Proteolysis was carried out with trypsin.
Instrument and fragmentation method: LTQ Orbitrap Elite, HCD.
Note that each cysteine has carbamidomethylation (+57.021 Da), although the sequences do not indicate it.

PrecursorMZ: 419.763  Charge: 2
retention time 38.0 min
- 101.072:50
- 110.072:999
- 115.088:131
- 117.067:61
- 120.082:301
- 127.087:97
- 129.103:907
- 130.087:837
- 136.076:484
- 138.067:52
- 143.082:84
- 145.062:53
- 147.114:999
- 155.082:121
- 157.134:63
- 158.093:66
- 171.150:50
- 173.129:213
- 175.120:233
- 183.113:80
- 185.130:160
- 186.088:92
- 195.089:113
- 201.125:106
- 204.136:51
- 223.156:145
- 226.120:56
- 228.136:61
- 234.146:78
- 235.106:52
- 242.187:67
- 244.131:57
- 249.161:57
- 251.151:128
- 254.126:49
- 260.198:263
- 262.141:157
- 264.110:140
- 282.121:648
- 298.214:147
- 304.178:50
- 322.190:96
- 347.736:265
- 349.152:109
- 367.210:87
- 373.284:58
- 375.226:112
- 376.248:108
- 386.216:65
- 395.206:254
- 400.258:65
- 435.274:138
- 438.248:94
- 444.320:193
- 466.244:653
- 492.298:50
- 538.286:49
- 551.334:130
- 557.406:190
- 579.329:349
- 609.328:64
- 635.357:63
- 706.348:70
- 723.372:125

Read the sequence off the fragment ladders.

Precursor: m/z 419.763; charge: 2+; neutral mass: 837.511 Da.

The y series is read from the C-terminus and starts from water plus a proton (19.018):
y1 147.114: +128.096 = K
y2 260.198: +113.084 = L/I
y3 373.284: +113.086 = L/I
y4 444.320: +71.036 = A
y5 557.406: +113.086 = L/I
End of the y ladder to MH+: 281.11 = residues left unassigned

b series from the N-terminal end, starting value H+ (1.007):
b2 145.062: +144.055 = maybe G + S; order not shown
b3 282.121: +137.059 = H
b4 395.206: +113.085 = L/I
b5 466.244: +71.038 = A
b6 579.329: +113.085 = L/I
Interval from the last b ion to the full peptide (MH+ less H2O): 241.18 = maybe K + L/I; order not shown

So far the sequence reads (144.055 Da)HLALLK, with masses in place of the unread parts. L is written for L/I.

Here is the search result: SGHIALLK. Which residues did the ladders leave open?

144.055: SG, 144.053 by calculation
The peptide's calculated mass is 837.507 Da.

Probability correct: 99%
Peak annotations:
147.114 → y1
260.198 → y2
373.284 → y3
444.320 → y4
557.406 → y5
347.736 → y6(2+)
376.248 → y7(2+)
145.062 → b2
282.121 → b3
395.206 → b4
466.244 → b5
579.329 → b6
129.103 → y1-H2O
130.087 → y1-NH3
242.187 → y2-H2O
264.110 → b3-H2O
117.067 → a2
254.126 → a3
367.210 → a4
438.248 → a5
551.334 → a6
157.134 → int IA-CO
185.130 → int IA
195.089 → int GH
223.156 → int HI-CO
251.151 → int HI
298.214 → int IAL
322.190 → int HIA
435.274 → int HIAL
110.072 → imm(H)
Probably mixed in: INAYLDK, charge 2, m/z 418.73; its peaks: b2 228.136, y2 262.141, y3 375.226, y4 538.286, y5 609.328, y6 723.372